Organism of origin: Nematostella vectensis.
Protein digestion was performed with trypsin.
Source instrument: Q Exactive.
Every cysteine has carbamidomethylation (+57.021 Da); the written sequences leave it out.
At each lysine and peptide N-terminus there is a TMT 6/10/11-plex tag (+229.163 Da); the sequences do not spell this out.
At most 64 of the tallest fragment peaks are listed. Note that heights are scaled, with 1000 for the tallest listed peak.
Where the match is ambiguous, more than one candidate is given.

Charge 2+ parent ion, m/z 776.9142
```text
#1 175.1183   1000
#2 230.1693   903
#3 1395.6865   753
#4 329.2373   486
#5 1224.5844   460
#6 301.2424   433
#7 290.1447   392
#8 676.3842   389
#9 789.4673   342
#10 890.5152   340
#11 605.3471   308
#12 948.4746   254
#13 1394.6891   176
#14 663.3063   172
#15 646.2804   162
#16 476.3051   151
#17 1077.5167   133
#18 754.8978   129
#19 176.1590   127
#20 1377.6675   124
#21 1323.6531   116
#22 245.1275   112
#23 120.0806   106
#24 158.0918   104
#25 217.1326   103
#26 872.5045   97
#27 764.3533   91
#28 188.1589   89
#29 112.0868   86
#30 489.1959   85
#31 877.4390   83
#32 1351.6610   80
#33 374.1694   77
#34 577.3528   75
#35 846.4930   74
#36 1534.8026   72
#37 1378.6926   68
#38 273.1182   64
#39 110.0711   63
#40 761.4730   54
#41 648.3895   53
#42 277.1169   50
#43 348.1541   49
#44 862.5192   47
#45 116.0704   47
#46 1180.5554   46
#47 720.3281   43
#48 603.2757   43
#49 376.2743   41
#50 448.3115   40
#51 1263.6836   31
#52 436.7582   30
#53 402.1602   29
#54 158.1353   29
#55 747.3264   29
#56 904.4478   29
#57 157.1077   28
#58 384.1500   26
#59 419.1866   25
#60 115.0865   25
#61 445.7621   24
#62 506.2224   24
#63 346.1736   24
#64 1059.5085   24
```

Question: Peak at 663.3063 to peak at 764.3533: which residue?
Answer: Difference 101.0470, in line with threonine (T) (residue mass 101.0477).

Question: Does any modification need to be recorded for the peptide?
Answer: Modifications to report: none.

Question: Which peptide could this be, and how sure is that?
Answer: VFEALTPFEDR
How sure: very high

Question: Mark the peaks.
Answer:
Imm-R-17	112.0868
Imm-F	120.0806
y1-18	157.1077
y1-17	158.0918
y1	175.1183
int. PF-28	217.1326
cleaved tag	230.1693
int. PF	245.1275
y2-17	273.1182
int. FE	277.1169
y2	290.1447
a1	301.2424
b1	329.2373
int. TPF	346.1736
int. FEA	348.1541
y6-17(2+)	374.1694
y3-17	402.1602
y3	419.1866
a2	448.3115
b2	476.3051
int. PFED	489.1959
a3	577.3528
b3	605.3471
y5-17	646.2804
a4	648.3895
y5	663.3063
b4	676.3842
y6-17	747.3264
a5	761.4730
y6	764.3533
b5	789.4673
a6	862.5192
b6-18	872.5045
y7	877.4390
b6	890.5152
y8	948.4746
y9-18	1059.5085
y9	1077.5167
y10	1224.5844
b9	1263.6836
b10	1378.6926

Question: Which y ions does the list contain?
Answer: y1, y2, y3, y5, y6, y7, y8, y9 and y10.

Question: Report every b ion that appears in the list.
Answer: b1, b2, b3, b4, b5, b6, b9 and b10.